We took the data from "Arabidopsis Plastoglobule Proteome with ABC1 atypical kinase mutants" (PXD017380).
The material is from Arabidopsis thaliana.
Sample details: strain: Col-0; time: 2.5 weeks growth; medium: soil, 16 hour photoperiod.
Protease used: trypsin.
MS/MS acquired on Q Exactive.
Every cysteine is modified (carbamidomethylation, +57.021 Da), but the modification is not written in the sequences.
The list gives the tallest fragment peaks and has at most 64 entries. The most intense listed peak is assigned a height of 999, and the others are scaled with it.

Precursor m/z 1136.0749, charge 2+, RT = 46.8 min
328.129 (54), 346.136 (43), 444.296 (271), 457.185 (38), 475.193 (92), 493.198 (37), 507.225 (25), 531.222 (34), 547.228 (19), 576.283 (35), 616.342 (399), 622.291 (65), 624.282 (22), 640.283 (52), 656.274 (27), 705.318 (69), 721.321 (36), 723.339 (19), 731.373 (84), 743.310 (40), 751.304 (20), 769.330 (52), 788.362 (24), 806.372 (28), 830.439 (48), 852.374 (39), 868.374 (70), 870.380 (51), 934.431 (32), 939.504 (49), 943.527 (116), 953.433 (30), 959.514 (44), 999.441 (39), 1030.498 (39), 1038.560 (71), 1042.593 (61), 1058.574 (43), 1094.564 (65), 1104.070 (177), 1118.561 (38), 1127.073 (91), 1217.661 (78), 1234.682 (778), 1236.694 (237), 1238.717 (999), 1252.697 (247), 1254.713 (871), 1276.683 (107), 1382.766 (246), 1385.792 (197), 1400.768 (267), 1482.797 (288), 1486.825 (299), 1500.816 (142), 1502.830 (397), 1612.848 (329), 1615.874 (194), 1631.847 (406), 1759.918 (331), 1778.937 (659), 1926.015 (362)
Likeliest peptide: M[+15.9949]PTFFETFP[+15.9949]VVLVDGDGIVR
How sure: moderate
Alternatives: MP[+15.9949]TFFETFP[+15.9949]VVLVDGDGIVR (very low)
Fragment annotation under the best match: b3-H2O = 328.13, y4 = 444.30, b5-CH4SO = 576.28, y6 = 616.34, internal PTFFE = 622.29, b5 = 640.28, internal PTFFET = 723.34, y7 = 731.37, b6-H2O = 751.30, b6 = 769.33, b7-CH4SO = 806.37, y8 = 830.44, b7-H2O = 852.37, b7 = 870.38, y9 = 943.53, b8-H2O = 999.44, y10 = 1042.59, precursor-H2O^2 = 1127.07, y12-H2O = 1236.69, y12 = 1254.71, y14 = 1502.83, y15 = 1631.85, y16 = 1778.94, y17 = 1926.02